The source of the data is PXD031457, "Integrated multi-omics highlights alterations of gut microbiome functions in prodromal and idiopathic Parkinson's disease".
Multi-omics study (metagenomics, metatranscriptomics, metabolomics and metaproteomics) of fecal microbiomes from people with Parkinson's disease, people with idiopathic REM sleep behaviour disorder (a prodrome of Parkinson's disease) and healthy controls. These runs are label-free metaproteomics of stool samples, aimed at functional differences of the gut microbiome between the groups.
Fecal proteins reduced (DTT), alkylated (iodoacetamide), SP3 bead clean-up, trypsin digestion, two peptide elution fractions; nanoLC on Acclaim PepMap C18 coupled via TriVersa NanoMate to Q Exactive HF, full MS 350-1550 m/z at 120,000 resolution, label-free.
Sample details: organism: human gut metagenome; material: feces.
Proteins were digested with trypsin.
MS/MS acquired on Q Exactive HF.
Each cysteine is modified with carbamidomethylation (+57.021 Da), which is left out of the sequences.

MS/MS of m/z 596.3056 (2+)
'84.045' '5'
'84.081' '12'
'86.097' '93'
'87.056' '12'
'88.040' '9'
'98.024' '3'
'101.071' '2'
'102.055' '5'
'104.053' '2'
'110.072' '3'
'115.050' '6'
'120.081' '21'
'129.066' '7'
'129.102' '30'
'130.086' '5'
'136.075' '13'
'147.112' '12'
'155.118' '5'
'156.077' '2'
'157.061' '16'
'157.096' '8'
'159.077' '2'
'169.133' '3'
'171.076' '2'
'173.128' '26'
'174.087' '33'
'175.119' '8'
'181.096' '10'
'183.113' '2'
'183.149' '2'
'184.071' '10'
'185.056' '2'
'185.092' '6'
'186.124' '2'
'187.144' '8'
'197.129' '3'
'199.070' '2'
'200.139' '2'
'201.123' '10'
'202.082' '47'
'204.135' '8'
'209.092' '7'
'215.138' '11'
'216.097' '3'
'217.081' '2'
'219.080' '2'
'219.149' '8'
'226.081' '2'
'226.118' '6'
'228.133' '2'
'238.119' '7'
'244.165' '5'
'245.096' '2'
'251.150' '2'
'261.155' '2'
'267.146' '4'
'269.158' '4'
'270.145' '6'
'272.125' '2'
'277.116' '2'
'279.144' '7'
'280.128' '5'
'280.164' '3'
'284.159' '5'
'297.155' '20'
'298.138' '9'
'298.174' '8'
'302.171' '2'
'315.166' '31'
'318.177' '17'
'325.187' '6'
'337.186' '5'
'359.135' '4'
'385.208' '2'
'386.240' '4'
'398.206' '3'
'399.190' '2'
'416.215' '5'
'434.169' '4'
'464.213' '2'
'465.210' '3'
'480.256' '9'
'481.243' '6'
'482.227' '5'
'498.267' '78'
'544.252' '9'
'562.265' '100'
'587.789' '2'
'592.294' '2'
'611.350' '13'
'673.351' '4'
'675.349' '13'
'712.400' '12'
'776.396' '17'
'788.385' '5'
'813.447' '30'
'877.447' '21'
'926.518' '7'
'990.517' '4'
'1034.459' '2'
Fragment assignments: {"147.112": "y1", "204.135": "y2", "261.155": "y3", "318.177": "y4", "465.210": "y5", "562.265": "y6", "675.349": "y7", "776.396": "y8", "877.447": "y9", "990.517": "y10", "202.082": "b2", "315.166": "b3", "416.215": "b4", "129.102": "y1-H2O", "130.086": "y1-NH3", "186.124": "y2-H2O", "498.267": "y6-CH4SO", "611.350": "y7-CH4SO", "712.400": "y8-CH4SO", "813.447": "y9-CH4SO", "926.518": "y10-CH4SO", "184.071": "b2-H2O", "185.056": "b2-NH3", "297.155": "b3-H2O", "298.138": "b3-NH3", "398.206": "b4-H2O", "399.190": "b4-NH3", "87.056": "a1", "174.087": "a2", "587.789": "precursor-NH3++", "115.050": "int(GG)", "173.128": "int(SL-CO)", "183.113": "int(SL-H2O)", "187.144": "int(LT-CO)", "197.129": "int(LT-H2O)", "201.123": "int(SL)", "215.138": "int(LT)", "245.096": "int(PM(ox))", "284.159": "int(SLT-H2O)", "302.171": "int(SLT)", "359.135": "int(PM(ox)GG)", "84.081": "immonium K-NH3", "86.097": "immonium L/I", "104.053": "immonium M"}
Peptide matches:
1. NSLTTLPM(ox)GGGK - almost certain, 99%
Formula: C49H86N14O18S
Calculated monoisotopic mass: 1190.5965 Da
Bond coverage: 10 of 11
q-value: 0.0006
Residues whose order the peaks leave open: N1-S2